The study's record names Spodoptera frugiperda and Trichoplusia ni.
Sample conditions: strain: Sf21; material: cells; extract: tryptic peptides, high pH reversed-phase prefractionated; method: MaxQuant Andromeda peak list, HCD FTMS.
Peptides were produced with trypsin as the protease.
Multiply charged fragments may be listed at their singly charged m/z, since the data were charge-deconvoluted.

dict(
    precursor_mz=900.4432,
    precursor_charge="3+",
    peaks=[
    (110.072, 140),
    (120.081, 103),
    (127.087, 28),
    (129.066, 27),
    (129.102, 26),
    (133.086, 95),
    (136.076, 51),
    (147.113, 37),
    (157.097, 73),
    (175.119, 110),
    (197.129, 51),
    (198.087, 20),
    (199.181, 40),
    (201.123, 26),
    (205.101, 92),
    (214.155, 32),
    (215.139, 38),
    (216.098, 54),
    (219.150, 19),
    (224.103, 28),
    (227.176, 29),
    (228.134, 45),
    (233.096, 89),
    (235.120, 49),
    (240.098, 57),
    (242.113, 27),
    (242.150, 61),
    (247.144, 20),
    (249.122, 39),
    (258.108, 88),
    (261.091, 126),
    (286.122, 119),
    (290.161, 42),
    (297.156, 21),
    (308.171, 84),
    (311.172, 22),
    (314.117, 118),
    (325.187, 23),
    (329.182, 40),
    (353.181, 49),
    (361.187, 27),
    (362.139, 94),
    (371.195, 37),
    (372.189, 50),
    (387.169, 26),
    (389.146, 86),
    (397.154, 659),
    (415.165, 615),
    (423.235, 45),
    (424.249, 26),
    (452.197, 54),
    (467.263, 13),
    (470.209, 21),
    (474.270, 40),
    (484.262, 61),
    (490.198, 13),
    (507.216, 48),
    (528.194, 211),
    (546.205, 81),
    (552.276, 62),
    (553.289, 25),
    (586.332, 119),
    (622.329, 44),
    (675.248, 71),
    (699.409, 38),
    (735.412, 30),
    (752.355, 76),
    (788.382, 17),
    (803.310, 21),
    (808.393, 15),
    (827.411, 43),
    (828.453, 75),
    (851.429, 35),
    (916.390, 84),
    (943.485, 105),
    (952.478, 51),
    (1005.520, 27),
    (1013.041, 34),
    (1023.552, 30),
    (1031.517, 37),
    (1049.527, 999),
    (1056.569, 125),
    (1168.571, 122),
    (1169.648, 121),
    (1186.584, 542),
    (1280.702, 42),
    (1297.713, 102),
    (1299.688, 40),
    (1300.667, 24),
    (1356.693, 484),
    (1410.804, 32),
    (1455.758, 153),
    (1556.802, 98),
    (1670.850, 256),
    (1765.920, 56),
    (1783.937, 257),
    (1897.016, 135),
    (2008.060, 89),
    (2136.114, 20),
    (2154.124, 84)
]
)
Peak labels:
110.072,Imm-H
120.081,Imm-F
129.102,int VG-CO
157.097,int VG
175.119,y1+
197.129,int IT-H2O
198.087,int NT-H2O
199.181,int LI-CO
201.123,int TV
205.101,int TM-CO
214.155,int QL-CO
215.139,int IT
216.098,int NT
227.176,int LI
228.134,int IN
233.096,int TM
235.120,int HP
240.098,int EQ-H2O
242.150,int QL
249.122,int FT
258.108,int EQ
261.091,int ME
286.122,a3+
308.171,int GIH
311.172,int INT-H2O
314.117,b3+
329.182,int INT
353.181,int EQL-H2O
362.139,int TME
371.195,int EQL
372.189,int NTVG
387.169,a4+
389.146,int MEQ
397.154,b4-H2O+
415.165,b4+
423.235,y3+
490.198,int TMEQ
528.194,b5-H2O+
546.205,b5+
552.276,y4+
675.248,b6+
752.355,y6+
803.310,b7+
827.411,y15-NH3++
851.429,y7+
916.390,b8+
952.478,y8+
1013.041,y18++
1031.517,y9-H2O+
1049.527,y9+
1168.571,y10-H2O+
1186.584,y10+
1356.693,y12+
1455.758,y13+
1556.802,y14+
1670.850,y15+
1765.920,y16-H2O+
1783.937,y16+
1897.016,y17+
2008.060,y18-NH3+
2136.114,y19-H2O+
2154.124,y19+
Peptide: C(pyrocam)GITMEQLINTVGIHPTVAEEFTR [70%]; another sequence or form [30%]